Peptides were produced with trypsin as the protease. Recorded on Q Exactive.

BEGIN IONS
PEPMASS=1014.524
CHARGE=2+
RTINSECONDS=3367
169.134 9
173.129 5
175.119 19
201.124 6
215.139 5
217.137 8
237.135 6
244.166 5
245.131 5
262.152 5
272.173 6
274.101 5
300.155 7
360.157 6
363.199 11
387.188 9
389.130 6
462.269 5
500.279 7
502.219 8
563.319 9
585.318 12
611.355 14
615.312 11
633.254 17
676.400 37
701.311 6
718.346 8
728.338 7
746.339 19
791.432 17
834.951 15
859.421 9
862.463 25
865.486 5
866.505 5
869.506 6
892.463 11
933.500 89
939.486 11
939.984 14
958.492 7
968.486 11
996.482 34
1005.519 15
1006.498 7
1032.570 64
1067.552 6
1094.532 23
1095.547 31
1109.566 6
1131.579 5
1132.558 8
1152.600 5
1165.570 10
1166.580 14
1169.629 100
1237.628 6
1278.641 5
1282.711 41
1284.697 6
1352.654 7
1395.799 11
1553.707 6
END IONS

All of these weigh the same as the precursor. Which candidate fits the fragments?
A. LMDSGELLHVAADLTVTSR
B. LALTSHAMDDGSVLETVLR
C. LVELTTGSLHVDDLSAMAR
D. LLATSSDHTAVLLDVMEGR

The peptide is LMDSGELLHVAADLTVTSR (A).

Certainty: high, 99%
Explained peaks:
173.129 TV-CO internal
175.119 y1
201.124 TV internal
215.139 LT internal
217.137 a2
237.135 HV internal
245.131 b2
262.152 y2
300.155 GEL internal
360.157 b3
363.199 y3
387.188 SGEL internal
389.130 DSGE internal
462.269 y4
563.319 y5
585.318 y11++
633.254 b6
676.400 y6
718.346 a7
746.339 b7
791.432 y7
834.951 y16++
859.421 b8
862.463 y8
892.463 y17++
933.500 y9
968.486 a9
996.482 b9
1005.519 prec-H2O++
1032.570 y10
1067.552 a10
1095.547 b10
1152.600 y11-NH3
1166.580 b11
1169.629 y11
1237.628 b12
1282.711 y12
1352.654 b13
1395.799 y13